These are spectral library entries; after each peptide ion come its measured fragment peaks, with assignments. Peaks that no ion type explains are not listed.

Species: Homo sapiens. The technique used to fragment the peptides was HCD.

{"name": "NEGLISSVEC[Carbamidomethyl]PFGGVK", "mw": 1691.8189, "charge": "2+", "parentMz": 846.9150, "mz": [102.0548, 120.0806, 129.1019, 216.0975, 226.0814, 244.0923, 301.1137, 360.2233, 386.2027, 414.1971, 458.2396, 604.3441, 764.3754, 893.4195, 992.4849, 1079.5175, 1166.5485, 1279.6306, 1449.7327], "h": [89, 132, 155, 156, 111, 942, 1000, 161, 211, 307, 77, 574, 300, 243, 136, 209, 777, 249, 76], "assignment": ["imm. E", "imm. F", "y1-H2O", "a2", "b2-H2O", "b2", "b3", "y4", "a4", "b4", "PFGGV internal", "y6", "y7", "y8", "y9", "y10", "y11", "y12", "y14"]}
ID confidence: 0.99

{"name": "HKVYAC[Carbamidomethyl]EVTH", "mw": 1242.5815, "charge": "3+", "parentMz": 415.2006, "mz": [102.0546, 110.0710, 133.0430, 136.0756, 156.0767, 239.1144, 257.1244, 264.6497, 266.1613, 290.0806, 300.1667, 323.1356, 347.2201, 356.1927, 365.2289, 380.1831, 444.7067, 467.2245, 485.2353, 528.2949, 599.3346, 645.2658, 716.3020], "h": [74, 866, 226, 445, 1000, 109, 616, 77, 205, 91, 76, 146, 77, 278, 175, 93, 82, 161, 341, 97, 116, 390, 106], "assignment": ["imm. E", "imm. H", "imm. C(cam)", "imm. Y", "y1", "y2-H2O", "y2", "b4^2+", "b2", "C[Carbamidomethyl]E internal", "b5^2+", "y5^2+", "b3-H2O", "y3", "b3", "b6^2+", "b7^2+", "y4-H2O", "y4", "b4", "b5", "y5", "y6"]}
ID confidence: 0.99

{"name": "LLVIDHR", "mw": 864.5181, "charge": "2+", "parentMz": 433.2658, "mz": [110.0713, 158.0925, 175.1189, 185.1647, 199.1803, 213.1595, 227.1752, 253.0931, 270.6476, 294.1666, 295.1491, 312.1774, 320.1818, 326.2433, 376.7238, 410.1764, 427.2042, 522.2773, 523.2645, 540.2885, 621.3443, 622.3320, 639.3565, 752.4397], "h": [20, 11, 136, 120, 559, 55, 387, 12, 30, 49, 24, 1000, 108, 47, 59, 16, 157, 17, 11, 372, 28, 29, 789, 137], "assignment": ["imm. H", "y1-NH3", "y1", "LV-CO internal", "a2", "LV internal", "b2", "DH internal", "y4^2+", "y2-H2O", "y2-NH3", "y2", "y5^2+", "b3", "y6^2+", "y3-NH3", "y3", "y4-H2O", "y4-NH3", "y4", "y5-H2O", "y5-NH3", "y5", "y6"]}
ID confidence: 0.98